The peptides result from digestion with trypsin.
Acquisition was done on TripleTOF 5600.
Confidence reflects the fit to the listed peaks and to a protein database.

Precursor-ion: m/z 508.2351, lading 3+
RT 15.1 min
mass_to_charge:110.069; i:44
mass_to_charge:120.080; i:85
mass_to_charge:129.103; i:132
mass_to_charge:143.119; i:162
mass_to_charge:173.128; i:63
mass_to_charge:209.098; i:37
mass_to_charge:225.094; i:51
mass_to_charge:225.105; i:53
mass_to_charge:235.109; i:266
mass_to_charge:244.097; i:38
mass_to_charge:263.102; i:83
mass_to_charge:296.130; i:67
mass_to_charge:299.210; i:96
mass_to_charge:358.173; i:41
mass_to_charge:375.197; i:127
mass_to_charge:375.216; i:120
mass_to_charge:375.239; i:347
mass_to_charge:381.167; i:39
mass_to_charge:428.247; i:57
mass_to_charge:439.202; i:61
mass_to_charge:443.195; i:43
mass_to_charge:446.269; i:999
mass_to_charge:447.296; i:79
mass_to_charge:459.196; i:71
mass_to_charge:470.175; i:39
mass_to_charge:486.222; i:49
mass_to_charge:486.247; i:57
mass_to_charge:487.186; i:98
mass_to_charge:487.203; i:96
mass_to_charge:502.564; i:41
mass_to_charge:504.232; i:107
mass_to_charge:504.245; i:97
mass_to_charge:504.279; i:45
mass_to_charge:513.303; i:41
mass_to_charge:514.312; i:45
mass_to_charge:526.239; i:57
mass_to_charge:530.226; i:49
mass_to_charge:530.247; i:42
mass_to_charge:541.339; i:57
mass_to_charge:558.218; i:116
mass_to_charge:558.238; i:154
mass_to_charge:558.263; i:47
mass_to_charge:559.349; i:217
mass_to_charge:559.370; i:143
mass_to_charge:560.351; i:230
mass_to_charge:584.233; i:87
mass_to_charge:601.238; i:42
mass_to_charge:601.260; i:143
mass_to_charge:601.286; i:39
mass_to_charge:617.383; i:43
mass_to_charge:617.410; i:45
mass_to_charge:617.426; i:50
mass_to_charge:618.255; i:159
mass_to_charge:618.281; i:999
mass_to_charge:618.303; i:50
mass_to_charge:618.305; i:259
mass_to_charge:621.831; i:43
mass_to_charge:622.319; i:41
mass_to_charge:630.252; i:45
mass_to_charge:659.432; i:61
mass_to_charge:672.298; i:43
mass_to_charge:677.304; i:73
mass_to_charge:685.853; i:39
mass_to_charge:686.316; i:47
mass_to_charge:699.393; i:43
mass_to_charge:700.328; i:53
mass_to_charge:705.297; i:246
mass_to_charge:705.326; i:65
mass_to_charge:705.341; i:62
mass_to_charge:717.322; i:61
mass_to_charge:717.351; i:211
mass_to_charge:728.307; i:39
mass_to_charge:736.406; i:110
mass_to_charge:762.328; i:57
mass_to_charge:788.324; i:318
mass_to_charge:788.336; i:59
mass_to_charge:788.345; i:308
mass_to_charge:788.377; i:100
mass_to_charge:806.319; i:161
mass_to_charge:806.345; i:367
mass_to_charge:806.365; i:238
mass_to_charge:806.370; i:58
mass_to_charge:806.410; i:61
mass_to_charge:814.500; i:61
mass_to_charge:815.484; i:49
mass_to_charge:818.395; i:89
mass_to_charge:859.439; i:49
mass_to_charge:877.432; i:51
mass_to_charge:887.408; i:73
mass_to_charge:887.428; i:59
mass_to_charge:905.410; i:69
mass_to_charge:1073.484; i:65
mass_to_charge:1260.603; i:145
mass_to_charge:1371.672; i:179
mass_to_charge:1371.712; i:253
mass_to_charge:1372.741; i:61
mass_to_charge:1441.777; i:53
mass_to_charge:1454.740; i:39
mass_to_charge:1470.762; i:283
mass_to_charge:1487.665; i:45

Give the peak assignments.
imm(H): 110.07
imm(F): 120.08
y1-H2O: 129.10
a2: 235.11
b4++: 244.10
b2: 263.10
y3-NH3: 358.17
y3: 375.20
a4: 459.20
y4-H2O: 486.22
b4: 487.19
precursor-NH3+++: 502.56
y4: 504.25
b5: 558.24
y5-NH3: 601.26
y5: 618.28
a6: 677.30
y6-NH3: 700.33
b6: 705.30
y6: 717.35
b7-H2O: 788.34
b7: 806.35
y7: 818.40
b8-H2O: 887.41
b8: 905.41
y11: 1260.60

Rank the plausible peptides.
DFSHAFTVNENNK [99%]

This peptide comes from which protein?
Alpha 2 macroglobulin (C7M84_018195, A0A423SI55), residues 534 to 546; number of other genes with the same peptide: 1.

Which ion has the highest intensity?
m/z: 618.281 | Ion: y5 | Description: the last 5 residues (NENNK), charge 1+

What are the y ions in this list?
y3, y4, y5, y6, y7 and y11.

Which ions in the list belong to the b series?
b2, b4, b5, b6, b7 and b8.